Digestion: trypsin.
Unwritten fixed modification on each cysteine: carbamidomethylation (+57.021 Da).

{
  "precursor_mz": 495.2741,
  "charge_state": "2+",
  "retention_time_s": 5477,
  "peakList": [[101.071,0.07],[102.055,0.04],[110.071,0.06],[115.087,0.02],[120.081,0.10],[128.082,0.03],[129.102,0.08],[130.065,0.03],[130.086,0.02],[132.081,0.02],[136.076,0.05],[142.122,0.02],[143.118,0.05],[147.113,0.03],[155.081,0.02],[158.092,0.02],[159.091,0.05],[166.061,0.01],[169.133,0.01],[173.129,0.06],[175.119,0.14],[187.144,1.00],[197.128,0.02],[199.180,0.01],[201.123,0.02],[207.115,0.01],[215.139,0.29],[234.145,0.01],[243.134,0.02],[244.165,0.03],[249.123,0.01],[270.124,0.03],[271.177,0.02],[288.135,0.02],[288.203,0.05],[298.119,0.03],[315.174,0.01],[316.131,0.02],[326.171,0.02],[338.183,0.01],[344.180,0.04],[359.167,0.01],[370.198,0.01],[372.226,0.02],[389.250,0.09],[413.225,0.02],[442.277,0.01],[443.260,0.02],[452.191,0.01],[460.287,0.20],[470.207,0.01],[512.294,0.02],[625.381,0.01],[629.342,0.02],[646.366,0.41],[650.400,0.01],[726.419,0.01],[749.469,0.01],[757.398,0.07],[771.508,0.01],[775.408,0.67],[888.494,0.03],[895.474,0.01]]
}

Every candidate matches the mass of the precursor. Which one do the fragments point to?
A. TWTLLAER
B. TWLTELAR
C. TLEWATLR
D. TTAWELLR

Best fit: C
The counts of b and y ions that match are 3 for A, 3 for B, 9 for C and 3 for D.

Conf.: 99%
Peaks accounted for: {"187.14": "a2", "775.41": "y6", "646.37": "y5", "215.14": "b2", "460.29": "y4", "175.12": "y1", "389.25": "y3", "757.40": "y6-H2O", "288.20": "y2", "159.09": "W immonium", "344.18": "b3", "102.06": "E immonium", "298.12": "int. EW-H2O", "888.49": "y7", "243.13": "int. LE", "288.14": "int. EW-CO", "372.23": "y3-NH3", "271.18": "y2-NH3", "197.13": "b2-H2O", "158.09": "y1-NH3", "443.26": "y4-NH3", "316.13": "int. EW", "629.34": "y5-NH3", "326.17": "b3-H2O", "442.28": "y4-H2O", "315.17": "y5-NH3 2+"}